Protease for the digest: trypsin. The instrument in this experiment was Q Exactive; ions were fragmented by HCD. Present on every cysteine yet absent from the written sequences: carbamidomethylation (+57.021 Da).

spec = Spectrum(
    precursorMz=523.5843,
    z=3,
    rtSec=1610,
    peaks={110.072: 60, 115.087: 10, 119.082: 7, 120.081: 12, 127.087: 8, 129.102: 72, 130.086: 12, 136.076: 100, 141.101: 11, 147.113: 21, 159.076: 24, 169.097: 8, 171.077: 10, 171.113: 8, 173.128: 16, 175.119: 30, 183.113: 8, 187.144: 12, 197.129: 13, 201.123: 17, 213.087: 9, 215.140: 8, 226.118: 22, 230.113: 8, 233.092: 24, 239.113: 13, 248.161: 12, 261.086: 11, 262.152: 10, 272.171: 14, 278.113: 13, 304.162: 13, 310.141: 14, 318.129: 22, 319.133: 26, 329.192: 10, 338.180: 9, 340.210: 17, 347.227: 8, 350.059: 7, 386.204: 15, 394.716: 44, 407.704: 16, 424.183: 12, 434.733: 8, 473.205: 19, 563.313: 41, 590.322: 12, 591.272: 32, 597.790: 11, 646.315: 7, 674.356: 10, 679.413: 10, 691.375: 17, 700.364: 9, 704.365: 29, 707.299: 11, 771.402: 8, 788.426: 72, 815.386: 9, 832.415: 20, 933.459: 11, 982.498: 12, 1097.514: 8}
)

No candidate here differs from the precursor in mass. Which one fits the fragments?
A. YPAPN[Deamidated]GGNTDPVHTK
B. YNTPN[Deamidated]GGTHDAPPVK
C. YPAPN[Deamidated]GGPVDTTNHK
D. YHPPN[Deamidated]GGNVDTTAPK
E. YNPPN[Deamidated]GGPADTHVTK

Answer: E

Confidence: 98%
Peak annotations: 110.072 = Imm-H, 129.102 = y(1)-H2O+, 130.086 = y(1)-NH3+, 136.076 = Imm-Y, 147.113 = y(1)+, 226.118 = internal GPA, 248.161 = y(2)+, 261.086 = b(2)-NH3+, 278.113 = b(2)+, 310.141 = internal PPN[Deamidated], 338.180 = internal THV, 347.227 = y(3)+, 386.204 = y(7)++, 424.183 = internal NPPN[Deamidated], 434.733 = y(8)++, 597.790 = y(12)++, 646.315 = y(13)++, 700.364 = y(6)+, 771.402 = y(7)+, 982.498 = y(10)+, 1097.514 = y(11)+